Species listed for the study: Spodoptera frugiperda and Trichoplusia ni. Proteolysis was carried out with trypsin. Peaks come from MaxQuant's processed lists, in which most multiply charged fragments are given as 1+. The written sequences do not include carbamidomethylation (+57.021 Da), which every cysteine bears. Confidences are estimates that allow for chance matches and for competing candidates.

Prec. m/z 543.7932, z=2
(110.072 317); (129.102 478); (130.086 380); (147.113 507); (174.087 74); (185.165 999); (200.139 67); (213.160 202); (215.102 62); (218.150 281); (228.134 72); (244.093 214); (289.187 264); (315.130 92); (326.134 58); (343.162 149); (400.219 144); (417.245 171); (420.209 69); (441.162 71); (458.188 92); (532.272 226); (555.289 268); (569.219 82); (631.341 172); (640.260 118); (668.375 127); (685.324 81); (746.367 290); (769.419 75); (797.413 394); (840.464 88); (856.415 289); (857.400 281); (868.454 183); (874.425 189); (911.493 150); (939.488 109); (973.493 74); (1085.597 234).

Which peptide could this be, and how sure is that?
IVQDVDQAAK, almost certain

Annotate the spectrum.
y(1) (147.11) | y(2) (218.15) | y(3) (289.19) | y(4) (417.25) | y(5) (532.27) | y(6) (631.34) | y(7) (746.37) | y(8) (874.43) | y(9) (973.49) | b(2) (213.16) | y(1)-H2O (129.10) | y(1)-NH3 (130.09) | y(2)-H2O (200.14) | y(4)-NH3 (400.22) | y(8)-H2O (856.42) | y(8)-NH3 (857.40) | a(2) (185.17) | int DV (215.10) | int VQ (228.13) | int QD (244.09) | int DQA (315.13) | int VQD (343.16) | int QDVD (458.19)

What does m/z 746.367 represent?
The peak at m/z 746.367 is y(7): the last 7 residues (DVDQAAK), charge 1+.

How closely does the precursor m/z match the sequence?
That is an error of +0.1 ppm, since the calculated m/z is 543.7931.